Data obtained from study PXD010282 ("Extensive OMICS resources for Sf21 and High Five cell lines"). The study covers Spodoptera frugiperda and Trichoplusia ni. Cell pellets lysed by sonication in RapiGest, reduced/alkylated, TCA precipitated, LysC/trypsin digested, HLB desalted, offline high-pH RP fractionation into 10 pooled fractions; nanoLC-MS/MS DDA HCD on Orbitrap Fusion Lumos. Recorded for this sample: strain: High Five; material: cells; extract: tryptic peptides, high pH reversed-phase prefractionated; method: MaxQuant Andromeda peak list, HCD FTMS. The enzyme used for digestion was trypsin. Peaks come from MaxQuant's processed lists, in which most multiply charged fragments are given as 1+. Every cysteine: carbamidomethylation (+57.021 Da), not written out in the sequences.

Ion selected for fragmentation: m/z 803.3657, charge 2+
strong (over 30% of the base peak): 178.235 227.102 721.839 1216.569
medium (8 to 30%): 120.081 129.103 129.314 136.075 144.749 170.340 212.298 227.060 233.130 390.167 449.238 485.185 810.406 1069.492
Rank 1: YPEFCVFVDSTNK
Confidence: 90%
Not ruled out: nothing close
Formula: C73H104N16O23S | Calculated monoisotopic mass: 1604.7181 Da | Share of listed intensity explained: 60% | Cleavages seen: 5 of 12 | Precursor neutral mass: 1604.717 Da
Interpreted peaks: y10 (1216.569), int(PE) (227.102), y12 2+ (721.839), y9 (1069.492), y4 (449.238), y7 (810.406), b3 (390.167), y1-H2O (129.103), immonium Y (136.075), a2 (233.130), immonium F (120.081)